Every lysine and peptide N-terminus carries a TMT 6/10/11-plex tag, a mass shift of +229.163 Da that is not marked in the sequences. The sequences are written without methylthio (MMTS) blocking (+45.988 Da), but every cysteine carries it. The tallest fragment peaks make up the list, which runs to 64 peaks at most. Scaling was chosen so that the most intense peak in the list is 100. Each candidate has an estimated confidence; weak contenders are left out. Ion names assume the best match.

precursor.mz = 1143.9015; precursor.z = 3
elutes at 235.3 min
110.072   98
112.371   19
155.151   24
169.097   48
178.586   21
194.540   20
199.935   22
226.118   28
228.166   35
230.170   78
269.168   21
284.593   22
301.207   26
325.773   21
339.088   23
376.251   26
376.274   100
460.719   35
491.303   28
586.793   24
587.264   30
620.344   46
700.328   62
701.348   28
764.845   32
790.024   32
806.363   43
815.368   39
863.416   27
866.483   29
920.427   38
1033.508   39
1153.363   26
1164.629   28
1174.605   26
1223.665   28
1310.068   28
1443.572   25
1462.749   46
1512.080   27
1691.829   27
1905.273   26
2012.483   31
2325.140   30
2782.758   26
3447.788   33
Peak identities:
376.274 → y1
491.303 → y2
620.344 → y3
866.483 → y5
1462.749 → y11
301.207 → b1
587.264 → b3
863.416 → b5
920.427 → b6
460.719 → b6^2+
1033.508 → b7
700.328 → b10^2+
764.845 → b11^2+
815.368 → b12^2+
806.363 → b12-H2O^2+
169.097 → int. PA
226.118 → int. PAG
110.072 → immonium H
230.170 → tag ion
Candidate sequences:
1) AHCIYGLHNDETPAGLPAVAEEFVEDK - 99%
Formula: C146[13C]8H235N35[15N]2O47S2 | Calculated monoisotopic mass: 3428.6787 Da | Share of listed intensity explained: 56% | Bond coverage: 13 of 26 | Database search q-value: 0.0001 | Source protein: Albumin (ALB, P49065) | Position in protein: 311-337 | Protein's organism: Oryctolagus cuniculus | Order taken from the database: H2-C3, I4-Y5, H8-D10, P13-L16, P17-E22, F23-V24

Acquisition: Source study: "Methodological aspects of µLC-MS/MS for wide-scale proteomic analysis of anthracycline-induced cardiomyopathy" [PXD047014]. The sample comes from Oryctolagus cuniculus. Recorded for this sample: strain: New Zealand White; material: left ventricular myocardium; tmt channels: daunorubicin-treated and saline control, 3 animals each. The protein sample was treated with trypsin for digestion. The fragmentation method was HCD, and the measurements were made on Q Exactive.